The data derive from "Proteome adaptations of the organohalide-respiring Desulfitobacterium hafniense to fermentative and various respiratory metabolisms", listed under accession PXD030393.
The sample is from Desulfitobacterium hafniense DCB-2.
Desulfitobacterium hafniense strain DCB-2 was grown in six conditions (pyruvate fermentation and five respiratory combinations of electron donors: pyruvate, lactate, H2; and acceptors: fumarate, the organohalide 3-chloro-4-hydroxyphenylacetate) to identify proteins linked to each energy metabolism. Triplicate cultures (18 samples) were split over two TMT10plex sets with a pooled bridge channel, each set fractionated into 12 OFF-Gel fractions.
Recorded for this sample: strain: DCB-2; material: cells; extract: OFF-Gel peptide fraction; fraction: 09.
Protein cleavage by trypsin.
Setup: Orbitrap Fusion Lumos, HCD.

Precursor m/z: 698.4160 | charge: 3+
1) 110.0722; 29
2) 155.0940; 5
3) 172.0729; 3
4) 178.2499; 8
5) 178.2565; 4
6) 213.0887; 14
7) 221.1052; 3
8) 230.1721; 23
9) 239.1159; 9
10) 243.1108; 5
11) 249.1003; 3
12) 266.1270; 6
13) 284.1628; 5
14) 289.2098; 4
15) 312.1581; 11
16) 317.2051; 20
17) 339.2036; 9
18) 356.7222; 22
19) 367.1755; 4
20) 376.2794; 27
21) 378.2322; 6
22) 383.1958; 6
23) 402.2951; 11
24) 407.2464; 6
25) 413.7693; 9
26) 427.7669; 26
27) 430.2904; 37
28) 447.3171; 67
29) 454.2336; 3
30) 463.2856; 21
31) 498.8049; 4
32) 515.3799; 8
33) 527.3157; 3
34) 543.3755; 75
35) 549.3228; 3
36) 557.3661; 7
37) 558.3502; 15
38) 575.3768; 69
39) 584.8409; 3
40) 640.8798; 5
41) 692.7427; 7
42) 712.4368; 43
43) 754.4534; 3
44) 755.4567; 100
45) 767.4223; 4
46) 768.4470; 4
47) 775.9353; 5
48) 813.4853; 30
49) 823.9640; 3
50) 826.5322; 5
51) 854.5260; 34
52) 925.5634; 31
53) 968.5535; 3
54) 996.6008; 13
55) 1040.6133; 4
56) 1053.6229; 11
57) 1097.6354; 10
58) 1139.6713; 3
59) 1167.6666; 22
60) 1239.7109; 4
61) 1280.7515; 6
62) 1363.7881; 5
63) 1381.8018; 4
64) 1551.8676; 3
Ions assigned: 110.0722 [H immonium], 172.0729 [internal-GN], 213.0887 [internal-PD], 221.1052 [internal-TH-H2O], 230.1721 [intact tag], 239.1159 [internal-TH], 243.1108 [internal-AGN], 266.1270 [internal-HQ], 289.2098 [a1], 312.1581 [internal-PDV], 317.2051 [b1], 356.7222 [y4^2+], 367.1755 [internal-THQ], 376.2794 [y1], 383.1958 [internal-PDVA], 402.2951 [a2], 407.2464 [y5^2+], 430.2904 [b2], 447.3171 [y2], 454.2336 [internal-PDVAA], 515.3799 [a3], 543.3755 [b3], 549.3228 [y8^2+], 557.3661 [y3-H2O], 558.3502 [y3-NH3], 575.3768 [y3], 584.8409 [y9^2+], 692.7427 [prec-NH3^3+], 712.4368 [y4], 755.4567 [b5], 767.4223 [y13-NH3^2+], 775.9353 [y13^2+], 813.4853 [y5], 823.9640 [b14^2+], 826.5322 [a6], 854.5260 [b6], 925.5634 [b7], 996.6008 [b8], 1040.6133 [y7], 1053.6229 [b9], 1097.6354 [y8], 1139.6713 [a10], 1167.6666 [b10], 1239.7109 [y10], 1280.7515 [b11], 1363.7881 [b12-H2O], 1381.8018 [b12]
Peptide call: (tmt)-SILPDVAAGNLTHQAK(tmt) (0.99)
Modifications: a TMT 6/10/11-plex tag on the N-terminus and a TMT 6/10/11-plex tag on K16; Elemental formula: C87[13C]8H159N23[15N]2O27; Monoisotopic mass: 2092.2046 Da; Precursor mass error: +10.3 ppm; Species: Desulfitobacterium hafniense